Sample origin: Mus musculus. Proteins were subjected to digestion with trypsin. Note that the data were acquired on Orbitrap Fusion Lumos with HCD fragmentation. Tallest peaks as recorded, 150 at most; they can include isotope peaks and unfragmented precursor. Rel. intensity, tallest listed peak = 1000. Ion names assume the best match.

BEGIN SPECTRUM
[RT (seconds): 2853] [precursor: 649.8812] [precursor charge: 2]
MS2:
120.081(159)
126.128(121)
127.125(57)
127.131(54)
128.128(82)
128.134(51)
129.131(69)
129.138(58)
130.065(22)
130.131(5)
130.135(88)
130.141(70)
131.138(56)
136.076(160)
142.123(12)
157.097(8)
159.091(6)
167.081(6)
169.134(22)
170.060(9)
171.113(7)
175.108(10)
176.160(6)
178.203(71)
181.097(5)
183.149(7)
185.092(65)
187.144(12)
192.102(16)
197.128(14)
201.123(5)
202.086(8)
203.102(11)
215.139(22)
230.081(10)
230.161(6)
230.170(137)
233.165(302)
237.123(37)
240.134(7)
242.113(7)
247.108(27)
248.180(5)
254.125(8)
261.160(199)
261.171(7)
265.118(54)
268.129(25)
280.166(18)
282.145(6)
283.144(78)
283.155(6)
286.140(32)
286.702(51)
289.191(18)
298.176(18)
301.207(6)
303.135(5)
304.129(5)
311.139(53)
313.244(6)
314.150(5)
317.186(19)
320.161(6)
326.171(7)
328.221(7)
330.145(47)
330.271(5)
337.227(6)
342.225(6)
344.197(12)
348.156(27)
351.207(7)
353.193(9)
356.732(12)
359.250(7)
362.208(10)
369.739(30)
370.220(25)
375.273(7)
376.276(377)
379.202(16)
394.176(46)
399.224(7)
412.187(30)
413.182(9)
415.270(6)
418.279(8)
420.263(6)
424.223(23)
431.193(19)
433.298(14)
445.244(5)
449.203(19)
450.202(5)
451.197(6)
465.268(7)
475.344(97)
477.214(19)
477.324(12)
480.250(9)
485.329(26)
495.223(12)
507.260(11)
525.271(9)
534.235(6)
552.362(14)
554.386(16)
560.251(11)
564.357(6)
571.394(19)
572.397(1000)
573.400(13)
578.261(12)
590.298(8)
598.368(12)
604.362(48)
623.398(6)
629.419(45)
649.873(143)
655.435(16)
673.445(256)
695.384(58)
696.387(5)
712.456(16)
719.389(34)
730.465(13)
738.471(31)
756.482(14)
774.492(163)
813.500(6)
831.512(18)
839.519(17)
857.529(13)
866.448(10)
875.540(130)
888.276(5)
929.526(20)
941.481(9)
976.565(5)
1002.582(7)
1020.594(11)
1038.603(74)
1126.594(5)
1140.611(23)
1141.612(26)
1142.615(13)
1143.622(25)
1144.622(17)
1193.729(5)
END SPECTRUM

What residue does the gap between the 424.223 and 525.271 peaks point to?
For a gap of 101.048, the match is threonine (T), with residue mass 101.048.

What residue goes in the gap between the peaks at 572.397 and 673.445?
The match is threonine (T): gap 101.048, residue mass 101.048.

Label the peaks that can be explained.
y3 572.40
y1 376.28
a2 233.17
y4 673.45
b2 261.16
y5 774.49
imm. Y 136.08
imm. F 120.08
cleaved tag 230.17
y6 875.54
reporter ion 126.13
y2 475.34
reporter ion 130.14
reporter ion 128.13
int. FY-CO 283.14
y7 1038.60
reporter ion 130.14
reporter ion 129.13
int. TT-H2O 185.09
reporter ion 129.14
reporter ion 127.13
reporter ion 131.14
int. YT 265.12
reporter ion 127.13
int. FY 311.14
reporter ion 128.13
int. FYT-H2O 394.18
int. YT-CO 237.12
int. FYT 412.19
int. YT-H2O 247.11
b3 424.22
int. PV-CO 169.13
int. TPV-H2O 280.17
int. TPV 298.18
y4-H2O 655.44
y3-H2O 554.39
y5-H2O 756.48
int. PV 197.13
y6-H2O 857.53
y3+i 573.40
b4-H2O 507.26
int. TT 203.10
y7-H2O 1020.59
int. TT-CO 175.11
b4 525.27
int. TTPV 399.22
y4-H2O²⁺ 328.22
y1-NH3 359.25
y4²⁺ 337.23
reporter ion 130.13

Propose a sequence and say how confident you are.
IFYTTTPVK[+229.1629]
Conf.: 0.99

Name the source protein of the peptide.
Endoribonuclease LACTB2 (Lactb2, Q99KR3), residues 274 to 282.

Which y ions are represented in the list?
y1, y2, y3, y4, y5, y6 and y7.

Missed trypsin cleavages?
The peptide contains none.

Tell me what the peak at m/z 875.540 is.
Ion y6 is the peak at m/z 875.540: the last 6 residues (TTTPVK), charge 1+.